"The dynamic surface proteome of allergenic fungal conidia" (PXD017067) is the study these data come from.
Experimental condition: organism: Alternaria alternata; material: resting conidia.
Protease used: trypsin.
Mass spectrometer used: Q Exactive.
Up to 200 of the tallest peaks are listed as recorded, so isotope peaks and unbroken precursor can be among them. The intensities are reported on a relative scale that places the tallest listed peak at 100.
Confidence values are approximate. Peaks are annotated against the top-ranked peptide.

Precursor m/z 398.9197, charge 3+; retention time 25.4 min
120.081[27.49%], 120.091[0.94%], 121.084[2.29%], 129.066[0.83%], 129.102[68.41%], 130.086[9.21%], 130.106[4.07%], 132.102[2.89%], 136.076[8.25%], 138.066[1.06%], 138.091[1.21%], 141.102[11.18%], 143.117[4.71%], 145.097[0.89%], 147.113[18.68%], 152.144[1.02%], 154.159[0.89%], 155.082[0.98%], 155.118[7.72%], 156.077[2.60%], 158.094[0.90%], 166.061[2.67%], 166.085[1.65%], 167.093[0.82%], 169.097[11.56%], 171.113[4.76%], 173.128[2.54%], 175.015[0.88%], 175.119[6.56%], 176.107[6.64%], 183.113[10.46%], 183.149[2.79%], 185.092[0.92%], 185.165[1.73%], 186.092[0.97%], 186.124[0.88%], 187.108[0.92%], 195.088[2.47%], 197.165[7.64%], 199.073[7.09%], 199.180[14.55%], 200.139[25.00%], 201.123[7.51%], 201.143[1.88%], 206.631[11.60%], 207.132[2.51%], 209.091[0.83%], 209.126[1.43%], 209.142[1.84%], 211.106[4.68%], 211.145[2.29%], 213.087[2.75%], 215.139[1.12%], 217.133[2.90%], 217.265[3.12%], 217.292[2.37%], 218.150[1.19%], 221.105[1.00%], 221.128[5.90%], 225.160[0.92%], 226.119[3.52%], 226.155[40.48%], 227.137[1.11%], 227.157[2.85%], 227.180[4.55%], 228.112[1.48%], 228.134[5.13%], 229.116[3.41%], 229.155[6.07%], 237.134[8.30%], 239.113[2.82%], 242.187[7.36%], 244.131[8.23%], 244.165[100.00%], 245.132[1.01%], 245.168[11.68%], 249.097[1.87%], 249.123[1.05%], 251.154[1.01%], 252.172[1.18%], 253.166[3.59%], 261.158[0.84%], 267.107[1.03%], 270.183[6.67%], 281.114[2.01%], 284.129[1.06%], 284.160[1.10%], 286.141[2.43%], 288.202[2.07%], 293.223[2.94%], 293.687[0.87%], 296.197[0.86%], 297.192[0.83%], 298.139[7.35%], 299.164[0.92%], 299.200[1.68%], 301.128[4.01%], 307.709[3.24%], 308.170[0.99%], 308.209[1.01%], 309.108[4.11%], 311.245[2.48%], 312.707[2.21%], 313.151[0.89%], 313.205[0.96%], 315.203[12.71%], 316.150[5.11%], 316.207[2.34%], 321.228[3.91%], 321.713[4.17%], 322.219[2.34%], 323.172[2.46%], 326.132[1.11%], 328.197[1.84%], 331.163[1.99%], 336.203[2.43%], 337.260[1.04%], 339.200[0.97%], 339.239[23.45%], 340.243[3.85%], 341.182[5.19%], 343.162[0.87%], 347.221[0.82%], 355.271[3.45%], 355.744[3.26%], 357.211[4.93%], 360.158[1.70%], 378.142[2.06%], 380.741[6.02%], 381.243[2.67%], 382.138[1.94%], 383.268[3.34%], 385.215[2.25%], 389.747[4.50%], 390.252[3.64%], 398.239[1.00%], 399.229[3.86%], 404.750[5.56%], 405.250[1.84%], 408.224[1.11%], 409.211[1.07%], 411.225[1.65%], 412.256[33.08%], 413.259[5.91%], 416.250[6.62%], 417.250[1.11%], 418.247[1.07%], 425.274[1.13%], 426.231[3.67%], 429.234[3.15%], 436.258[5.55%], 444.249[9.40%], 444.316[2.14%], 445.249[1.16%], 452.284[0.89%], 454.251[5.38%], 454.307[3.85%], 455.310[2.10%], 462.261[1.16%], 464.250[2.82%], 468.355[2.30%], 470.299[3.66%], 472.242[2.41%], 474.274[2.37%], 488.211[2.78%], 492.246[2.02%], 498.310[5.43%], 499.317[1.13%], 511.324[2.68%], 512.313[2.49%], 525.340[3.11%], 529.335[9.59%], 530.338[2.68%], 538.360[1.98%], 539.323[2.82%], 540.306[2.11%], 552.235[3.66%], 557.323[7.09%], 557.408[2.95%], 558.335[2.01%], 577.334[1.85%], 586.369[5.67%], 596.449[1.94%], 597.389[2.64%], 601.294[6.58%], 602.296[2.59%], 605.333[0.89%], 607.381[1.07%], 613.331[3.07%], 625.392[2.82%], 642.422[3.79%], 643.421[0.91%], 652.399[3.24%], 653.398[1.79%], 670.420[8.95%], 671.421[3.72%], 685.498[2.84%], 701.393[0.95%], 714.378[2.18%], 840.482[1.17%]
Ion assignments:
- y1-H2O, 129.102
- y1-NH3, 130.086
- y1-H2O isotope, 130.106
- y1, 147.113
- a2, 199.180
- y4++, 206.631
- y4++ isotope, 207.132
- y2-H2O, 226.155
- y2-NH3, 227.137
- y2-H2O isotope, 227.157
- y2, 244.165
- y2 isotope, 245.168
- y3-H2O, 297.192
- int DSL-H2O, 298.139
- int KDS-H2O, 313.151
- y3, 315.203
- int DSL, 316.150
- y3 isotope, 316.207
- int KDS, 331.163
- b3-H2O, 337.260
- b3, 355.271
- int LKD, 357.211
- y4, 412.256
- y4 isotope, 413.259
- int DSLL, 429.234
- int LKDS, 444.249
- int LKDS isotope, 445.249
- b4-H2O, 452.284
- b4, 470.299
- y5, 525.340
- b5-H2O, 539.323
- b5-NH3, 540.306
- b6-H2O, 652.399
- b6-H2O isotope, 653.398
- y8, 840.482
Best hit: ILKDSLLPAPK
Chance of being right: 0.80
Alternative assignments: IIKDSLLPAPK - 0.20